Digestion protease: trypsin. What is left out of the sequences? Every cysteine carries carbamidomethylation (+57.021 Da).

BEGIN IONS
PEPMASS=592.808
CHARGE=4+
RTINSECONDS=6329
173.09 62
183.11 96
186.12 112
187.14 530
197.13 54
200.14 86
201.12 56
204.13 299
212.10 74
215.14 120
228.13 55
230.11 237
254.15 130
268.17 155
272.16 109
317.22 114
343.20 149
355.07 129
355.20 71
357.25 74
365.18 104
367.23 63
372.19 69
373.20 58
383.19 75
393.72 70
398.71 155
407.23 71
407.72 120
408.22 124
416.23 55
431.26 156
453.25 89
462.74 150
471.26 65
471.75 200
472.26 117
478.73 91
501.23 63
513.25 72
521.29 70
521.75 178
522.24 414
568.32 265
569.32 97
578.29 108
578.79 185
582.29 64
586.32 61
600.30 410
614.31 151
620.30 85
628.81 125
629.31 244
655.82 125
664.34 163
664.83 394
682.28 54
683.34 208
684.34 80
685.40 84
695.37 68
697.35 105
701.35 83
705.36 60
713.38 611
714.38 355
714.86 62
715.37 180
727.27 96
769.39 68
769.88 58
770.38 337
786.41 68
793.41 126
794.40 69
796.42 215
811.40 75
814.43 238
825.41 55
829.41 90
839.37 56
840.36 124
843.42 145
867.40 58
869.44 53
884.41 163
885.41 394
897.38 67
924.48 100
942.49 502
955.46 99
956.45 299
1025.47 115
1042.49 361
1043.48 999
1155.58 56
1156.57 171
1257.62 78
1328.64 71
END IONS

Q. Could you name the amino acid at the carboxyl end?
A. K (lysine).

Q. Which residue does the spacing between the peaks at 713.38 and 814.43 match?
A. The gap amounts to 101.05; the matching residue is threonine (T) at residue mass 101.05.

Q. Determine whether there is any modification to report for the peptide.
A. Negative.

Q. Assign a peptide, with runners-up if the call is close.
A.
#1 VGGKEEITQVATISANSDHNIGK (confidence 0.99)

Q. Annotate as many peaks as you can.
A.
204.13 → y2
317.22 → y3
431.26 → y4
568.32 → y5
683.34 → y6
770.38 → y7
884.41 → y8
955.46 → y9
1042.49 → y10
521.75 → y10^2
1155.58 → y11
578.29 → y11^2
628.81 → y12^2
664.34 → y13^2
471.26 → b5
600.30 → b6
713.38 → b7
814.43 → b8
407.72 → b8^2
942.49 → b9
471.75 → b9^2
521.29 → b10^2
867.40 → y8-17
1025.47 → y10-17
620.30 → y12-17^2
655.82 → y13-17^2
705.36 → y14-17^2
769.39 → y15-17^2
453.25 → b5-18
582.29 → b6-18
695.37 → b7-18
796.42 → b8-18
398.71 → b8-18^2
924.48 → b9-18
462.74 → b9-18^2
186.12 → a3
173.09 → internal AT
183.11 → internal IS-18
187.14 → internal IT-28
197.13 → internal IT-18
200.14 → internal QV-28
201.12 → internal IS
212.10 → internal TQ-18
215.14 → internal IT
228.13 → internal QV
230.11 → internal TQ
254.15 → internal VAT-18
272.16 → internal VAT
343.20 → internal ITQ
372.19 → internal GGKE
408.22 → b8^2+i